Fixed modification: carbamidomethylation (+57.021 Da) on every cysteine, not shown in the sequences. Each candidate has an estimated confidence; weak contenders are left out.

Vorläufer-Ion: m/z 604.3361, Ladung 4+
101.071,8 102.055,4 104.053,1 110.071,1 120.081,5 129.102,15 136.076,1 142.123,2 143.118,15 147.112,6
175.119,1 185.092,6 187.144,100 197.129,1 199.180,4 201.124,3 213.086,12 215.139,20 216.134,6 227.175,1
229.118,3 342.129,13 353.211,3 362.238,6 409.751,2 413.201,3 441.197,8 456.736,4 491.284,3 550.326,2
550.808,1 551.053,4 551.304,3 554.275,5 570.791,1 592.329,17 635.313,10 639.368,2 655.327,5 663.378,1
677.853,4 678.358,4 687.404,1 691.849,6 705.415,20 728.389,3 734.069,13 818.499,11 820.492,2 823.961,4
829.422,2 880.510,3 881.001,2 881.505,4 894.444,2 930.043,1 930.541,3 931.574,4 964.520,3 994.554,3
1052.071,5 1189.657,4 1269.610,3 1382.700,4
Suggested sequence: TLPDEVLTKEVEELILTESKK
Conf.: 0.99
Chemical formula: C107H184N24O38 | Monoisotopic mass: 2413.3203 Da | Error: -2.1 ppm | Matched intensity: 76% | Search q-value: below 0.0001 | From protein: Apoptosis inhibitor 5 (Api5, O35841) | Protein's organism: Mus musculus | Neutral mass: 2413.315 Da | Residues whose order the peaks leave open: T1-L2, T8-V11, S19-K20
Fragment annotation: 147.112 y1, 362.238 y3, 491.284 y4, 592.329 y5, 705.415 y6, 353.211 y6++, 818.499 y7, 409.751 y7++, 931.574 y8, 1189.657 y10, 823.961 y14++, 880.510 y15++, 930.043 y16++, 994.554 y17++, 663.378 y17+++, 1052.071 y18++, 734.069 y19+++, 215.139 b2, 655.327 b6, 677.853 b12++, 129.102 y1-H2O, 687.404 y6-H2O, 197.129 b2-H2O, 187.144 a2, 185.092 int(PD-CO), 199.180 int(LI-CO), 201.124 int(EV-CO), 213.086 int(PD), 216.134 int(SK), 227.175 int(LI), 229.118 int(EV), 342.129 int(PDE), 441.197 int(PDEV), 102.055 immonium E, 678.358 b12++ 13C, 930.541 y16++ 13C

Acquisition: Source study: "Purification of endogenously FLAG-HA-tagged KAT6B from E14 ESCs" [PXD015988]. This one is from Mus musculus. Digestion: trypsin. Instrument and fragmentation method: Orbitrap Fusion Lumos, HCD.